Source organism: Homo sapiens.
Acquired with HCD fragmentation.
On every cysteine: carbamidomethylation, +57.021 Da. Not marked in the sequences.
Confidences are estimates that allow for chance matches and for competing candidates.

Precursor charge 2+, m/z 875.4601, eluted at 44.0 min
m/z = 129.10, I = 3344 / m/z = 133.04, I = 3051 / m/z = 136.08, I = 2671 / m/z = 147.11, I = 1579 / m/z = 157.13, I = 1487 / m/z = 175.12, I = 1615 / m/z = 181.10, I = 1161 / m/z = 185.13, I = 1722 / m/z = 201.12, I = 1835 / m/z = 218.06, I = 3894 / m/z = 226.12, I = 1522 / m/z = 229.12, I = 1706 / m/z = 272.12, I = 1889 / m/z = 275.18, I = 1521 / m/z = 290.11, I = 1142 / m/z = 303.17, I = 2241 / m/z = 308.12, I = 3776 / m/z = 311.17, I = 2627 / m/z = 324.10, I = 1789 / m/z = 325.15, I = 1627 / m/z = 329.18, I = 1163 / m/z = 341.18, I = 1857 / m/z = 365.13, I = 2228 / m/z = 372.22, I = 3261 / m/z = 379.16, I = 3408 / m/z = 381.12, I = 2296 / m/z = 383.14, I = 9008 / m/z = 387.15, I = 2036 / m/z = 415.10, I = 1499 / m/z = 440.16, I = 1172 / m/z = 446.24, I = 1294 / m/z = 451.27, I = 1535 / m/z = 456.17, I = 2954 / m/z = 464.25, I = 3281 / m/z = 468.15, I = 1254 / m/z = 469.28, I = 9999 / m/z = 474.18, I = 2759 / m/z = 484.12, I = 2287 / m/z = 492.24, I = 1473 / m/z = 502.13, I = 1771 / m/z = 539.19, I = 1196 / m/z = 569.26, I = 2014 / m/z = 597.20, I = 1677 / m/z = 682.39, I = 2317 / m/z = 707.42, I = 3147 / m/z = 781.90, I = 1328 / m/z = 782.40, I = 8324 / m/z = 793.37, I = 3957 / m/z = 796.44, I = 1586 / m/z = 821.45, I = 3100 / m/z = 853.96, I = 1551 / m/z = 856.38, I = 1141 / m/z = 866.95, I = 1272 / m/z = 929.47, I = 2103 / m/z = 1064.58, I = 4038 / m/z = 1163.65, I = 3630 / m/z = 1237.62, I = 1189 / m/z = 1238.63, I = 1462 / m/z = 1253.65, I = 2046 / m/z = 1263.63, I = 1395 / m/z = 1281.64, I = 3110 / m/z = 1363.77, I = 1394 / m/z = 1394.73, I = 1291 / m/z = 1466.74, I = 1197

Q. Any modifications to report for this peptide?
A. Yes, specifically carbamylation on the N-terminus.

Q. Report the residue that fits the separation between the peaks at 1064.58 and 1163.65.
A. Between the peaks lies a gap of 99.07, matching valine (V), for which the residue mass is 99.07.

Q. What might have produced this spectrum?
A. (carb)-DLDSLVSRPGPTPPGAK (confidence 99%)

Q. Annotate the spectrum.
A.
mz,ion
129.10,y1-H2O
147.11,y1
201.12,y2-NH3
226.12,int. PGA
272.12,b2
372.22,y4
387.15,b3
456.17,b4-H2O
469.28,y5
474.18,b4
569.26,b5-H2O
682.39,y14²⁺
796.44,y16²⁺
821.45,y9
866.95,precursor-NH3²⁺
929.47,b8
1064.58,y11
1163.65,y12
1253.65,a12
1263.63,b12-H2O
1281.64,b12
1363.77,y14

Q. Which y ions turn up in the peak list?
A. y1, y4, y5, y9, y11, y12, y14 and y16.